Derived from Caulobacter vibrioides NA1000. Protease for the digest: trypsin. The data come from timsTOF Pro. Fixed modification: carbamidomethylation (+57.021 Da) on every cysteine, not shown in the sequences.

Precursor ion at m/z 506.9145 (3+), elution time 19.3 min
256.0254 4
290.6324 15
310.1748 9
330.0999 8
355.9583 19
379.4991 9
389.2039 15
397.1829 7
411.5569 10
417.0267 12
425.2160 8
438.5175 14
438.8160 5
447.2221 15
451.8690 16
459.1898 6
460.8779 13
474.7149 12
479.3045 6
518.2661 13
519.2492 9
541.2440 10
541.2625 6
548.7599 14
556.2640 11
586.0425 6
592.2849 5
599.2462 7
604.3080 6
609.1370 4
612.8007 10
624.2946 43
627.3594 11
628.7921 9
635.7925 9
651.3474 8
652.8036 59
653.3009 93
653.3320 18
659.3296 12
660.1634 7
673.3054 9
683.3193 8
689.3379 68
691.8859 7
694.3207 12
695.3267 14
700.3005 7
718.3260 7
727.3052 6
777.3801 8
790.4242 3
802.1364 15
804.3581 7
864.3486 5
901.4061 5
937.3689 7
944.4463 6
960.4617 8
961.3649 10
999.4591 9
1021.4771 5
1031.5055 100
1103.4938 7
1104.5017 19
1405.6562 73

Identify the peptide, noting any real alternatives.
{"LTGTDARDPQSAMR": "99%"}

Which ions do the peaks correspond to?
519.25 b10-H2O²⁺ | 541.26 b6-H2O | 592.28 y5 | 624.29 y11²⁺ | 652.80 y12²⁺ | 653.30 y12²⁺ M+1 | 689.34 y6 | 694.32 y13-H2O²⁺ | 804.36 y7 | 960.46 y8 | 1031.51 y9 | 1405.66 y13

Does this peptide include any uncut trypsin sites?
Missed cleavages: 1; C-terminal to R7.

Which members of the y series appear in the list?
y5, y6, y7, y8, y9, y11, y12 and y13.

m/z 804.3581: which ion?
m/z 804.3581 represents y7, namely the last 7 residues (DPQSAMR), charge 1+.